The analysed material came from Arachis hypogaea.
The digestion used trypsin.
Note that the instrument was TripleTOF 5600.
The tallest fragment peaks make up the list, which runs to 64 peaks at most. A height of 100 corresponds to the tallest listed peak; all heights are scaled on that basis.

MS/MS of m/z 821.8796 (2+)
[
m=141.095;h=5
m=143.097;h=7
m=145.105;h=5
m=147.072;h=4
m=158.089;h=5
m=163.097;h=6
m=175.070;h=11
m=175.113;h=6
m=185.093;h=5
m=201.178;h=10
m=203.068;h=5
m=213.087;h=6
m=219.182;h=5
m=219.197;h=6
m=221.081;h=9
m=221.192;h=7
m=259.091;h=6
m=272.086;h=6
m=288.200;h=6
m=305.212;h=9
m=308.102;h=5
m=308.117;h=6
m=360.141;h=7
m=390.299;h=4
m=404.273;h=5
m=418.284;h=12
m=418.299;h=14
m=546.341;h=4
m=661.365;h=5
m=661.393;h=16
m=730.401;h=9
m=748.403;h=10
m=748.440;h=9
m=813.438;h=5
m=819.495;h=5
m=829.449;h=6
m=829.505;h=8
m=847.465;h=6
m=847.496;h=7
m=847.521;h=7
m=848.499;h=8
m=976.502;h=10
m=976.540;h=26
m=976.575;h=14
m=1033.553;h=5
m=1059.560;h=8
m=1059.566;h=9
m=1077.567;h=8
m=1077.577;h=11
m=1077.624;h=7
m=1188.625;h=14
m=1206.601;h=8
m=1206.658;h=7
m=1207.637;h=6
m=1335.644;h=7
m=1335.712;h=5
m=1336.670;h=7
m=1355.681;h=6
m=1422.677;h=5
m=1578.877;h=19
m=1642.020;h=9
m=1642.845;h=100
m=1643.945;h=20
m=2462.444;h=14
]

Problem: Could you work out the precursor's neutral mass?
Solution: Neutral mass = 2 × (m/z − 1.00728) = 1641.745 Da.

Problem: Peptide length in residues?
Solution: Residue count: 12.

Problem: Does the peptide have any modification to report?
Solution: Yes, record an iTRAQ 8-plex tag on the N-terminus.

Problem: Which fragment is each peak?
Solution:
221.081	y(2)
418.299	b(1)
661.393	b(3)
748.403	b(4)
847.496	b(5)
976.540	b(6)
1077.577	b(7)
1206.601	b(8)
1335.644	b(9)
1422.677	b(10)
203.068	y(2)-H2O
730.401	b(4)-H2O
1059.560	b(7)-H2O
1188.625	b(8)-H2O
390.299	a(1)
819.495	a(5)
360.141	ETE internal
305.212	intact tag
848.499	b(5) isotope

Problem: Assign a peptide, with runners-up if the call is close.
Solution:
#1 (itraq8)-IQDSVETEESSD - confident

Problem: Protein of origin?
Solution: Sec16 Sec23-binding domain-containing protein (Ahy_A03g016018, A0A445E1Z9), residues 548 to 559 (not unique: other genes encoding it, 1).

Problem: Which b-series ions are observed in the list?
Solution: b1, b3, b4, b5, b6, b7, b8, b9 and b10.

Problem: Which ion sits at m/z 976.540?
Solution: m/z 976.540 is assigned as b(6), that is, the first 6 residues (IQDSVE), charge 1+.